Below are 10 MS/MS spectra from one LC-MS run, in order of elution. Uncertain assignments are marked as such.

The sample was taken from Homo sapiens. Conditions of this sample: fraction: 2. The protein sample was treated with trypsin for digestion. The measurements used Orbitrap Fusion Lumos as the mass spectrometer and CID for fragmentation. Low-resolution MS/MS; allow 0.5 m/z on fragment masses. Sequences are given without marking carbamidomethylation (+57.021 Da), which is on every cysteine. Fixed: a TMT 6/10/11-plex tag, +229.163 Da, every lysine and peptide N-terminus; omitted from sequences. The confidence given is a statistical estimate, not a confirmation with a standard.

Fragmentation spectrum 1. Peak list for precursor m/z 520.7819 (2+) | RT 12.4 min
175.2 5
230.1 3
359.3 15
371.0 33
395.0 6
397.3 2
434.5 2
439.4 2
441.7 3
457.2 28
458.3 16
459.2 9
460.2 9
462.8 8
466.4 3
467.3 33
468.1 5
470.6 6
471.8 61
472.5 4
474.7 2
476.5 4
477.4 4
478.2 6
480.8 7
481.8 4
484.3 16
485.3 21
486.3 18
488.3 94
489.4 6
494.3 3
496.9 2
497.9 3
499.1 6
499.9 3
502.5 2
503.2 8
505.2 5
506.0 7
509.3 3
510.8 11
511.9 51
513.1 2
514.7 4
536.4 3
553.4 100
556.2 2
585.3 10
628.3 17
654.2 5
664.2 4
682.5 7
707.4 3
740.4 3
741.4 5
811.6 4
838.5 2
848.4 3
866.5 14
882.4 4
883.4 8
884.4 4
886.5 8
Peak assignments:
175.2: y1
553.4: y5
488.3: b2
585.3: b3
866.5: b6
536.4: y5-NH3
848.4: b6-H2O
838.5: a6
359.3: y3 or b1
511.9: p-H2O²⁺
489.4: b2 iso1
Best match: EEPPPSR
Posterior probability: 90%

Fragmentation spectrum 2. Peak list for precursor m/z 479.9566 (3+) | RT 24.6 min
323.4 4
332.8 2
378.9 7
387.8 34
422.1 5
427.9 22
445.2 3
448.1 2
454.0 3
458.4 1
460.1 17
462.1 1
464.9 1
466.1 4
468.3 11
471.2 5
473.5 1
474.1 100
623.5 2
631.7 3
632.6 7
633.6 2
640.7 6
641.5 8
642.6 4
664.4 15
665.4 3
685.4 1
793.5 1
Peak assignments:
323.4: y3²⁺
387.8: y4²⁺
664.4: b3
332.8: b3²⁺
454.0: b5²⁺
632.6: b6²⁺
474.1: p-H2O³⁺
665.4: b3 iso1
Best match: YRDELKR
Posterior probability: 98%

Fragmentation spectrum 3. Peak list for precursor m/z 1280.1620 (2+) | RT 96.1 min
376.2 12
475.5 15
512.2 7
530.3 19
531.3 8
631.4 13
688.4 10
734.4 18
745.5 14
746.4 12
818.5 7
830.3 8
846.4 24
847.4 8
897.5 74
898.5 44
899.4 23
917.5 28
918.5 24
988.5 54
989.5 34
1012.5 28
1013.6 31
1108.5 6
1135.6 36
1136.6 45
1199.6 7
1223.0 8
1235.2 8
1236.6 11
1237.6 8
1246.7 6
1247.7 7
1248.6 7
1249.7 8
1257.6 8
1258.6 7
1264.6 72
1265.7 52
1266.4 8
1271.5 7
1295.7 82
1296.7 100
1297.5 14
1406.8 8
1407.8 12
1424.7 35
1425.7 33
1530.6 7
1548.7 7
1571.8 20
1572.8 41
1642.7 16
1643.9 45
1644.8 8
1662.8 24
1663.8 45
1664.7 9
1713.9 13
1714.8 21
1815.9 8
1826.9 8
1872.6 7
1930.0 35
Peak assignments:
376.2: y1
475.5: y2
734.4: y4
897.5: y5
1012.5: y6
1295.7: y9
1424.7: y10
1571.8: y11
1642.7: y12
1713.9: y13
1108.5: y19²⁺
530.3: b3
631.4: b4
688.4: b5
745.5: b6
846.4: b7
917.5: b8
988.5: b9
1135.6: b10
1264.6: b11
1662.8: b15
1406.8: y10-H2O
1407.8: y10-NH3
512.2: b3-H2O
1246.7: b11-H2O
1247.7: b11-NH3
818.5: a7
1236.6: a11
531.3: b3 iso1
847.4: b7 iso1
898.5: y5 iso1
989.5: b9 iso1
1265.7: b11 iso1
1425.7: y10 iso1
Best match: NSVTGGTAAFEPSVDYCVVK
Posterior probability: 99%

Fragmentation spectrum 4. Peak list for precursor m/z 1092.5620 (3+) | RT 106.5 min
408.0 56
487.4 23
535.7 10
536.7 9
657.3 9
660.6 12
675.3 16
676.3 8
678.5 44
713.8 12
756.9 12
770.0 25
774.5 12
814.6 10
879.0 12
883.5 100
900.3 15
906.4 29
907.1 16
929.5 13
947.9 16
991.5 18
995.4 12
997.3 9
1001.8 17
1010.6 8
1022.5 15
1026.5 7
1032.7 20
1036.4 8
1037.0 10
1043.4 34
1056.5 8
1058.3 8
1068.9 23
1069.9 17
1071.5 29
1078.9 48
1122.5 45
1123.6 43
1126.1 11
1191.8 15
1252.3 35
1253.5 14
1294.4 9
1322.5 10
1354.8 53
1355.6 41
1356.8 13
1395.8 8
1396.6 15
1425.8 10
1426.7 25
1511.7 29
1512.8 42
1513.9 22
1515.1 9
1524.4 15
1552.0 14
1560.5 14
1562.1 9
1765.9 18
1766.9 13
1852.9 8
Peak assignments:
814.6: y5
408.0: y5²⁺
929.5: y6
1071.5: y8
1354.8: y10
1425.8: y11
770.0: y12²⁺
947.9: y15²⁺
487.4: b2
675.3: b4
774.5: b5
1122.5: b8
1511.7: b11
657.3: b4-H2O
991.5: b7-NH3
676.3: b4 iso1
1355.6: y10 iso1
Best match: QESTVSFNPYEPELAPWAADKGPQR
Posterior probability: 99%

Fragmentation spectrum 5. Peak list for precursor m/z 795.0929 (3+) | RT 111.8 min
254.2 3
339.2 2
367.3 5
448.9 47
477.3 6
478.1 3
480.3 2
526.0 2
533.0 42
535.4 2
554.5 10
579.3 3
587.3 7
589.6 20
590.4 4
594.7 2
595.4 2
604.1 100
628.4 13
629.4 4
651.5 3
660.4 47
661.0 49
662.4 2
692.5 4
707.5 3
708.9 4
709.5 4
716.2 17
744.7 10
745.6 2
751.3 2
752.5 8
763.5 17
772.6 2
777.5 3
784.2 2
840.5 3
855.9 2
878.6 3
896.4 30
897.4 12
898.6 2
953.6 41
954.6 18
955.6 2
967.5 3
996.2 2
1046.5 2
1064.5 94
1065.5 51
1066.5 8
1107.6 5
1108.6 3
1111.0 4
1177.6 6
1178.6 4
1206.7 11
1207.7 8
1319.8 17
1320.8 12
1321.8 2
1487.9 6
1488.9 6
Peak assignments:
587.3: y5
896.4: y8
448.9: y8²⁺
967.5: y9
1064.5: y10
533.0: y10²⁺
1177.6: y11
589.6: y11²⁺
716.2: y14²⁺
878.6: y17²⁺
628.4: b4
840.5: b6
953.6: b7
1107.6: b9
554.5: b9²⁺
1206.7: b10
604.1: b10²⁺
1319.8: b11
660.4: b11²⁺
708.9: b12²⁺
1487.9: b13
744.7: b13²⁺
763.5: y15-H2O²⁺
651.5: b11-H2O²⁺
629.4: b4 iso1
897.4: y8 iso1
954.6: b7 iso1
1065.5: y10 iso1
1108.6: b9 iso1
1178.6: y11 iso1
1207.7: b10 iso1
1320.8: b11 iso1
1488.9: b13 iso1
Best match: TPTVPDLPGVLPAPPDGPEER
Posterior probability: 90%

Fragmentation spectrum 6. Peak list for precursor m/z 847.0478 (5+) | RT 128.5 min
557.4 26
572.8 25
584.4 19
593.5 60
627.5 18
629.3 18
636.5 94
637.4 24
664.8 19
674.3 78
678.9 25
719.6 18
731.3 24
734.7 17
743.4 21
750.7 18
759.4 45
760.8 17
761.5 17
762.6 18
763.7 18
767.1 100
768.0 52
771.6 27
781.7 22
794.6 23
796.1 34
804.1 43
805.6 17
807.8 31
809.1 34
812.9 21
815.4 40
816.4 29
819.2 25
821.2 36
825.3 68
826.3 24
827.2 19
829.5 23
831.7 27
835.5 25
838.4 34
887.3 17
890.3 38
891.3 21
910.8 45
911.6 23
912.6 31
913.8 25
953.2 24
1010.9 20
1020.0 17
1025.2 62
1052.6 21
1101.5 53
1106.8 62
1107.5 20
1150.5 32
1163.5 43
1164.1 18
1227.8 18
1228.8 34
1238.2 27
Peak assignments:
1025.2: y15²⁺
1106.8: y16²⁺
1163.5: y17²⁺
1227.8: y18²⁺
572.8: b6²⁺
678.9: b8²⁺
821.2: b11²⁺
767.1: b16³⁺
761.5: a3
Best match: DKSQQVIVQGVHELYDLEETPVSWKDDTER
Posterior probability: 99%

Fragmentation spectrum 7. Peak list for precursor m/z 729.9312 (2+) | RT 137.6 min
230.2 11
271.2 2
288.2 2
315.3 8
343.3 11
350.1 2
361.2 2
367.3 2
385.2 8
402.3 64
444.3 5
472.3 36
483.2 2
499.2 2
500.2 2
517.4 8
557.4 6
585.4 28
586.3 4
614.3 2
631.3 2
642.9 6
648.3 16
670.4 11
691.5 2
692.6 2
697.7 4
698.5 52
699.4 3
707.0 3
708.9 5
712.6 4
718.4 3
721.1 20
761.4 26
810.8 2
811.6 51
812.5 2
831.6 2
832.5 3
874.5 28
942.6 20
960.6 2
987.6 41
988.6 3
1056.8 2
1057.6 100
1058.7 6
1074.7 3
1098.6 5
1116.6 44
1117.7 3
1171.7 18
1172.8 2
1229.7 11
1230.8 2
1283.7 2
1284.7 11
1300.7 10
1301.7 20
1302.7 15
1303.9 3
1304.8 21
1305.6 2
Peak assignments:
288.2: y2
402.3: y3
517.4: y4
648.3: y5
761.4: y6
874.5: y7
987.6: y8
1116.6: y9
343.3: b1
472.3: b2
585.4: b3
698.5: b4
811.6: b5
942.6: b6
1057.6: b7
1171.7: b8
1284.7: b9
271.2: y2-NH3
385.2: y3-NH3
1098.6: y9-H2O
315.3: a1
444.3: a2
557.4: a3
670.4: a4
721.1: p-H2O²⁺
586.3: b3 iso1
699.4: b4 iso1
812.5: b5 iso1
988.6: y8 iso1
1058.7: b7 iso1
1117.7: y9 iso1
1172.8: b8 iso1
Best match: LELLLMDNLR
Posterior probability: 99%

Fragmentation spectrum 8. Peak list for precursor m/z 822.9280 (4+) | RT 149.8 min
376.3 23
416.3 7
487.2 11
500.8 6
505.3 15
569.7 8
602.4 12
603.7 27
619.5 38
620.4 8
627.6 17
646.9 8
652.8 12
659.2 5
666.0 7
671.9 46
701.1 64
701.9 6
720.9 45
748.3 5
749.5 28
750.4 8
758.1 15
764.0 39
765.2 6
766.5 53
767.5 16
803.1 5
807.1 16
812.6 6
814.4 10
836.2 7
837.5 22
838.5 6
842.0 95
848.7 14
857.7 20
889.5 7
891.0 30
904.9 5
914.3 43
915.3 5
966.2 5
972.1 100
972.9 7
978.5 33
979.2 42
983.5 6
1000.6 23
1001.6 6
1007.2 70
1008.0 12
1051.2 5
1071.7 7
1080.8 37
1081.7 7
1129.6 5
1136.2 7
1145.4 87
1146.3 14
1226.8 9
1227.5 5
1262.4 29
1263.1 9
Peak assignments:
376.3: y1
505.3: y2
619.5: y3
766.5: y4
837.5: y5
1000.6: y6
500.8: y6²⁺
1129.6: y7
416.3: b3²⁺
627.6: b7²⁺
701.1: b8²⁺
807.1: b10²⁺
857.7: b11²⁺
914.3: b12²⁺
978.5: b13²⁺
1007.2: b14²⁺
1080.8: b15²⁺
1145.4: b16²⁺
1226.8: b17²⁺
1262.4: b18²⁺
602.4: y3-NH3
983.5: y6-NH3
814.4: b3-NH3
848.7: b11-H2O²⁺
1071.7: b15-H2O²⁺
1136.2: b16-H2O²⁺
749.5: y4-NH3 or b9²⁺
620.4: y3 iso1
767.5: y4 iso1
838.5: y5 iso1
1001.6: y6 iso1
Best match: KDEPPLDFPDTLEGFEYAFNEK
Posterior probability: 99%

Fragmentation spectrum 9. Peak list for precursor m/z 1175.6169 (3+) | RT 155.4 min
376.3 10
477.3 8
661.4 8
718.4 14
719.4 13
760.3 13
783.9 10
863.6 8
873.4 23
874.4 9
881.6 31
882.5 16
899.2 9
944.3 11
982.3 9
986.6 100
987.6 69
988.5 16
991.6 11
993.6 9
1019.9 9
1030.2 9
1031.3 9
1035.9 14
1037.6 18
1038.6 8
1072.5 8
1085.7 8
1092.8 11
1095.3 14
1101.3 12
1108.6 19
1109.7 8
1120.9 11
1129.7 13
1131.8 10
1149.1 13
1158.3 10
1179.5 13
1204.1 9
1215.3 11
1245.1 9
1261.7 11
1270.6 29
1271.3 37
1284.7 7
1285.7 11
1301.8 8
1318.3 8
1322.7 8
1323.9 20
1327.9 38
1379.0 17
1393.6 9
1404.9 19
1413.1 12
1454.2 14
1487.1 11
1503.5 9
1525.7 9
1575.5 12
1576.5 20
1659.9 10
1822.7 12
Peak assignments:
376.3: y1
477.3: y2
661.4: y4
718.4: y5
881.6: y6
1037.6: y8
1072.5: y19²⁺
1270.6: y23²⁺
760.3: b5
873.4: b6
1284.7: b10
1035.9: b18²⁺
1322.7: b24²⁺
1575.5: b29²⁺
863.6: y6-H2O
1525.7: a13
874.4: b6 iso1
882.5: y6 iso1
1038.6: y8 iso1
Best match: DSNTILLPSNPGDVTSMVAQAM[+15.9949]GVYGALTK
Posterior probability: 75%
Could also be: DSNTILLPSNPGDVTSM[+15.9949]VAQAMGVYGALTK [15%]
The doubt is over which residue is modified.

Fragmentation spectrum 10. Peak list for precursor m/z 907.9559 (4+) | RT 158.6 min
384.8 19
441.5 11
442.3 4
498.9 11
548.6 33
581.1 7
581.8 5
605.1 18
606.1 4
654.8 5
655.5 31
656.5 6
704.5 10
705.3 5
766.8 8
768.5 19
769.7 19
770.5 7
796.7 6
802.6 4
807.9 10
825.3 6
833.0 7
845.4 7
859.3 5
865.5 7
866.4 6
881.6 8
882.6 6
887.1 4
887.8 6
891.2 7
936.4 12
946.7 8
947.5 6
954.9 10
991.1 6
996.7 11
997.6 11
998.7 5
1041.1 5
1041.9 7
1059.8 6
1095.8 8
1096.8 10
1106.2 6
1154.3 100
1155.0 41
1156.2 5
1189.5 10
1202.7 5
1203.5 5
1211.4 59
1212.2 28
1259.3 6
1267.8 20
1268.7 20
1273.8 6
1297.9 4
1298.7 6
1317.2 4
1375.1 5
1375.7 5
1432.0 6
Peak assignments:
936.4: y8
946.7: y16²⁺
1041.1: y18²⁺
1154.3: y20²⁺
769.7: y20³⁺
1211.4: y21²⁺
807.9: y21³⁺
1267.8: y22²⁺
1317.2: y23²⁺
954.9: y25³⁺
655.5: b4
768.5: b5
384.8: b5²⁺
881.6: b6
441.5: b6²⁺
996.7: b7
498.9: b7²⁺
1095.8: b8
548.6: b8²⁺
605.1: b9²⁺
1297.9: b21²⁺
656.5: b4 iso1
Best match: ALQLILDVLNPETSEDENDRVVVTDDSDER
Posterior probability: 90%